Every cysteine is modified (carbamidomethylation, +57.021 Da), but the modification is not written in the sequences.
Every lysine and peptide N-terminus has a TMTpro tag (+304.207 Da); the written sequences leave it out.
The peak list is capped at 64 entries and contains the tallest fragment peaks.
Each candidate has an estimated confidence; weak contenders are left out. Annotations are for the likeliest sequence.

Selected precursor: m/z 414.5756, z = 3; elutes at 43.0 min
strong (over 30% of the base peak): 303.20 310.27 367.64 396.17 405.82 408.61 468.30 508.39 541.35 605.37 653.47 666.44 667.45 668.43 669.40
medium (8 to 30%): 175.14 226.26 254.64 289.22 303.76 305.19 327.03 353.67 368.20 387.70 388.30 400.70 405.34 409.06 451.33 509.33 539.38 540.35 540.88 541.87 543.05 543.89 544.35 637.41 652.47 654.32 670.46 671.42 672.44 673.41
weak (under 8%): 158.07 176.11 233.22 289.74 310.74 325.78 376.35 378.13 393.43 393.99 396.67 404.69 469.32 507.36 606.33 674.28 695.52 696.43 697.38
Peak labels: 367.64 = b5++ or y5++, 508.39 = y2, 408.61 = precursor-H2O+++, 396.17 = b6++ or y6++, 451.33 = y1, 226.26 = y1++
Sequence: M[+15.9949]GAPGGK (possible, 50%); else M[+15.9949]GAGPGK (unlikely, 25%)
The order of two neighbouring residues is in doubt.

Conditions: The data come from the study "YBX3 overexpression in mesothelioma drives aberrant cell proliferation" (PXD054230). Taxonomy: Homo sapiens. Experimental condition: material: cultured cells; extract: OOPS interface (RNA-bound proteins); mixed conditions: mesothelioma patient-derived cell lines 7T, 8T, 13T and healthy primary control cells. Protease for the digest: trypsin. Setup: Orbitrap Fusion Lumos, CID. Low-resolution MS/MS; allow 0.5 m/z on fragment masses.